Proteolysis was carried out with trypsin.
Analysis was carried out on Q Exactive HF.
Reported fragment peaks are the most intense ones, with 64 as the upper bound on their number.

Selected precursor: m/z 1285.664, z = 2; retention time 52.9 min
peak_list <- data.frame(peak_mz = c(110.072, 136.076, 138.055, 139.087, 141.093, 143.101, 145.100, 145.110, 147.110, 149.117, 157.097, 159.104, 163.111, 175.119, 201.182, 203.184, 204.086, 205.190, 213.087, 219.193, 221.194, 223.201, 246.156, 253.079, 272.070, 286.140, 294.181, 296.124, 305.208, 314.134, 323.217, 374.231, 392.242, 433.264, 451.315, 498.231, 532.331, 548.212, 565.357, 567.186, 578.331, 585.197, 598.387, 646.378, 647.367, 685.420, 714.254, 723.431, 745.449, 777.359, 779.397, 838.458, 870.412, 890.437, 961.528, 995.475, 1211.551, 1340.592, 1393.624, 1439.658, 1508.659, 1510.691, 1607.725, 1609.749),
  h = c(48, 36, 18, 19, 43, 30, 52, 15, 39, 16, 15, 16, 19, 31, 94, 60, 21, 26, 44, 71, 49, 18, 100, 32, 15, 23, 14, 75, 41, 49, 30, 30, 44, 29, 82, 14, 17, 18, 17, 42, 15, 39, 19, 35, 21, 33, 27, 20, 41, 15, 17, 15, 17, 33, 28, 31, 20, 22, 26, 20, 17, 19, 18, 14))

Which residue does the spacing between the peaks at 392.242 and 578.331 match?
gap=186.089; residue=tryptophan (W); residue mass=186.079

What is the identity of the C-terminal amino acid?
K (lysine).

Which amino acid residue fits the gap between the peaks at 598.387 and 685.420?
That is a gap of 87.033, so it matches serine (S) (residue mass 87.032).

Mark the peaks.
y1 +K(+304.21) at 451.315, y2 +F at 598.387, y3 +S at 685.420, y5 +FE at 961.528, b1 +(+304.21)-S at 392.242, b2 +W at 578.331, b4 +SN at 779.397, b6 +TD at 995.475, b8 +TD at 1211.551, b9 +E at 1340.592, b10 +V at 1439.658, b11 +A at 1510.691, b12 +V at 1609.749

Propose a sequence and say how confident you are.
(+304.21)-SWSNTDTDEVAVFESFK(+304.21) - high

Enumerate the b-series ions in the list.
b1, b2, b4, b6, b8, b9, b10, b11 and b12.